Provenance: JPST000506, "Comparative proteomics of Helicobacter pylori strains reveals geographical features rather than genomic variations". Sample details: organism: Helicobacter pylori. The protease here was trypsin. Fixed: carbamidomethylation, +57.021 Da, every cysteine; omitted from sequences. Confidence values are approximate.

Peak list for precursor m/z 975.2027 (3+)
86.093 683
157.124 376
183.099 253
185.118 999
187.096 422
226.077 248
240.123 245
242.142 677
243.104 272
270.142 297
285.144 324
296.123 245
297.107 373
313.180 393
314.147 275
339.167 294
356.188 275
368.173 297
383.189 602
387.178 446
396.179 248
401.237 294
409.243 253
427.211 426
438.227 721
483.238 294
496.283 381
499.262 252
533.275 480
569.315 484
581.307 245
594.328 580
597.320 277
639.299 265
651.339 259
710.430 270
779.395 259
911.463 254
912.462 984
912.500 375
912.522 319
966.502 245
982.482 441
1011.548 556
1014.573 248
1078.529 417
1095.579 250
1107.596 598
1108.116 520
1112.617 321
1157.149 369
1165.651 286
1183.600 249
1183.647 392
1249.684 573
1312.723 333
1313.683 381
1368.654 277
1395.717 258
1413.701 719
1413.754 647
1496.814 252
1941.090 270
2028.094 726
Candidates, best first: {"IALQNAVSVSSLLLTTEATVHEIKEEK": 0.90}
Theoretical neutral mass: 2922.5914 Da
Mass error: -1.7 ppm
Explained intensity: 32%
Bonds covered: 10 of 26
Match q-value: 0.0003
Species: Helicobacter pylori
Observed mass: 2922.586 Da
Order taken from the database: I1-L3, N5-A6, S8-V9, S11-L12, L13-T15, T16-T19, H21-K27
Labelled peaks: y(7) 912.46, y(8) 1011.55, y(12) 1413.70, y(17) 1941.09, y(18) 2028.09, y(20)(2+) 1107.60, y(21)(2+) 1157.15, y(23)(2+) 1249.68, y(24)(2+) 1313.68, b(7) 710.43, b(12) 1183.65, y(9)-NH3 1095.58, y(12)-H2O 1395.72, b(4)-NH3 409.24, b(6)-NH3 594.33, b(12)-H2O 1165.65, int(QNA) 314.15, int(SSLL) 401.24